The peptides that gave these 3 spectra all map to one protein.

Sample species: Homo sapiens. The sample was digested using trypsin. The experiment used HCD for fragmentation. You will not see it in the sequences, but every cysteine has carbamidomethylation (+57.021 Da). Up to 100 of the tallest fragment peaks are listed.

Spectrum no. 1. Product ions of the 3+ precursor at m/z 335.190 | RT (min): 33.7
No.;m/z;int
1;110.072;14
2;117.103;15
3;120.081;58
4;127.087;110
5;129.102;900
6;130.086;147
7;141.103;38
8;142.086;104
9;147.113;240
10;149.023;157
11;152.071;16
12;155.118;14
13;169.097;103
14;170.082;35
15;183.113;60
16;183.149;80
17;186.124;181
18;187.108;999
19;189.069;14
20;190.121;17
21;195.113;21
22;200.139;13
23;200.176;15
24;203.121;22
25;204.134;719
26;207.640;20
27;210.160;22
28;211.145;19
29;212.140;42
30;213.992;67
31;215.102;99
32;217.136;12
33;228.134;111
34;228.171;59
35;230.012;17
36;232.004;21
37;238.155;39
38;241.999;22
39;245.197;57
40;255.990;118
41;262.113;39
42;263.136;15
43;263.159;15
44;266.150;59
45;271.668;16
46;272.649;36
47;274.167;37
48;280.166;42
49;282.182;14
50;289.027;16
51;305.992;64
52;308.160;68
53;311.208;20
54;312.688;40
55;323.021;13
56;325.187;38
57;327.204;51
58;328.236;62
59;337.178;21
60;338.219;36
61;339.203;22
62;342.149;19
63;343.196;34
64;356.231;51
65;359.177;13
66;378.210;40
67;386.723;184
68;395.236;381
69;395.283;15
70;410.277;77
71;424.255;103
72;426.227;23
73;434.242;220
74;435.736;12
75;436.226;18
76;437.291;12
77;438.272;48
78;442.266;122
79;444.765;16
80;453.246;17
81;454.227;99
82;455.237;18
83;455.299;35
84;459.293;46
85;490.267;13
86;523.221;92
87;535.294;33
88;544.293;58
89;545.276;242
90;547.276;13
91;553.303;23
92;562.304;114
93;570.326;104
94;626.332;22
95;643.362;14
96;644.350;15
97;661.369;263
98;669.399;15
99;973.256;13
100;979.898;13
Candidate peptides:
1. DVKVQVMGK - high
Labelled peaks:
ion	m/z
y1-H2O	129.102
y1-NH3	130.086
y1	147.113
y2-H2O	186.124
a2	187.108
internal-MG	189.069
internal-VQ-CO	200.139
internal-VK-CO	200.176
y2	204.134
b2	215.102
internal-VQ	228.134
internal-VK	228.171
b3-H2O	325.187
internal-VQV	327.204
b3	343.196
internal-KVQ	356.231
internal-QVM	359.177
y7-NH3++	386.723
y7++	395.236
b4-H2O	424.255
y4	434.242
b4	442.266
y8++	444.765
internal-VKVQ	455.299
y5-NH3	545.276
b5-NH3	553.303
y5	562.304
b5	570.326
y6	661.369
b6	669.399

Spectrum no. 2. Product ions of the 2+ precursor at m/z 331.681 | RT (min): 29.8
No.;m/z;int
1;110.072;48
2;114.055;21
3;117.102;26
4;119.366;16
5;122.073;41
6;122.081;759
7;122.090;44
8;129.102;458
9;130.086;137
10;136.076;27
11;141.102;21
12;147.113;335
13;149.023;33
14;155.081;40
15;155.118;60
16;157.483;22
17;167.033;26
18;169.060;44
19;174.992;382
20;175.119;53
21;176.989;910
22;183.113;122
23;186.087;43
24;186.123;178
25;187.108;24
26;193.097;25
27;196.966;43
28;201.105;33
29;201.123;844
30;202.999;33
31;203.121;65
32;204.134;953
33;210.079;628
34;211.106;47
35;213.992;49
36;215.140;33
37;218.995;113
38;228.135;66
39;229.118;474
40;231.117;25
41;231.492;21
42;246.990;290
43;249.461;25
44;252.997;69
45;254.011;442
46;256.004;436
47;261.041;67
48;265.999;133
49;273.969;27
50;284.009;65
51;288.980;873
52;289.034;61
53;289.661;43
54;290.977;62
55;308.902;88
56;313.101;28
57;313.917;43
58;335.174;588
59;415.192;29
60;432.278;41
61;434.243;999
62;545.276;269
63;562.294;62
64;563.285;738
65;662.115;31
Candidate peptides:
1. VQ[Deamidated]VMGK - high
Labelled peaks:
ion	m/z
y1-H2O	129.102
y1-NH3	130.086
y1	147.113
y2-H2O	186.123
y2-NH3	187.108
a2	201.123
internal-VM-CO	203.121
y2	204.134
b2-H2O	211.106
b2	229.118
internal-VM	231.117
y3	335.174
y4	434.243
y5	563.285

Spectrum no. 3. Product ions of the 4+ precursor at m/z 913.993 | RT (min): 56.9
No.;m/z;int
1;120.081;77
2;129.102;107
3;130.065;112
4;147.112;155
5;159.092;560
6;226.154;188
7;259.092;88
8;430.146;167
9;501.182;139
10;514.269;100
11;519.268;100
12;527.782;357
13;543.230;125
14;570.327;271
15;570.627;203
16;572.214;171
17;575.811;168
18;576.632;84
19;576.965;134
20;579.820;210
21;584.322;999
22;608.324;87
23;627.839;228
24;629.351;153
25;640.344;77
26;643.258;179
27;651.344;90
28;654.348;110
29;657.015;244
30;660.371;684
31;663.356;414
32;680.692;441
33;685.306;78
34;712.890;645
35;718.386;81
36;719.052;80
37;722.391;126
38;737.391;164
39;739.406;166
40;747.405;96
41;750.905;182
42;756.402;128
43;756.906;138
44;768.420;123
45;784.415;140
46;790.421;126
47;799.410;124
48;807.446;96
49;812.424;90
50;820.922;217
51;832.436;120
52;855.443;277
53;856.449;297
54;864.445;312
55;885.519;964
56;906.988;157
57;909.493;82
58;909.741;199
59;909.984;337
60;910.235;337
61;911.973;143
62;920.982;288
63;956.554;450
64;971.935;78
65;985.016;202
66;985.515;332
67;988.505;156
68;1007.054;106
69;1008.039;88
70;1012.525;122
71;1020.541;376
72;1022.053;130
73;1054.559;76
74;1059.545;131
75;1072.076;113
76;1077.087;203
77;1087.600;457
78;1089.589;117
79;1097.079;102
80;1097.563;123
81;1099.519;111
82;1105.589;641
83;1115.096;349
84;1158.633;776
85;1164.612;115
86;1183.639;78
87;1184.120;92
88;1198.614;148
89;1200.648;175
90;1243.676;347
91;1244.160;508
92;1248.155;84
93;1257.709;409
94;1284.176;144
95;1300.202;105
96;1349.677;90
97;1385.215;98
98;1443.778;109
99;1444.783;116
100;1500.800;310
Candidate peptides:
1. NRGSKLFNHLSAVSESIQALGWVAMAPKPGPYVK - high
Labelled peaks:
ion	m/z
Imm-F	120.081
y1-H2O	129.102
y1	147.112
Imm-W	159.092
internal-PK	226.154
internal-PGPYV	514.269
b9-NH3++	519.268
b9++	527.782
b10-NH3++	575.811
b16+++	576.632
b16+++ 13C	576.965
y11++	579.820
b10++	584.322
b11++	627.839
y12++	629.351
internal-PKPGPY	640.344
b12-H2O++	654.348
b18+++	657.015
y6	660.371
b12++	663.356
b19+++	680.692
b13++	712.890
b20+++	718.386
y13++	722.391
b21+++	737.391
b14-H2O++	747.405
y14++	750.905
b14++	756.402
b14++ 13C	756.906
b22+++	799.410
y15++	807.446
b15-NH3++	812.424
b15++	820.922
b23+++	832.436
b16-H2O++	855.443
b16++	864.445
y8	885.519
y17++	906.988
p-H2O++++	909.493
p-NH3++++	909.741
p-NH3++++ 13C	909.984
p-NH3++++ 13C2	910.235
b17-H2O++	911.973
b17++	920.982
y9	956.554
b18++	985.016
b18++ 13C	985.515
y19++	1007.054
b19++	1020.541
b9	1054.559
b20++	1077.087
y10	1087.600
b21-NH3++	1097.079
b21++	1105.589
y21++	1115.096
y11	1158.633
y22++	1164.612
b22++	1198.614
y24++	1243.676
b23++	1248.155
y12	1257.709
y25++	1300.202
y13	1443.778
y13 13C	1444.783
y14	1500.800

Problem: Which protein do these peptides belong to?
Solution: Adenylyl cyclase-associated protein 1 (CAP1, Q01518).

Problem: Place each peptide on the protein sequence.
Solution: NRGSKLFNHLSAVSESIQALGWVAMAPKPGPYVK (122-155), DVKVQVMGK (396-404), VQVMGK (399-404).

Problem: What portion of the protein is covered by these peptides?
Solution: 43 of 475 amino acid residues (9%).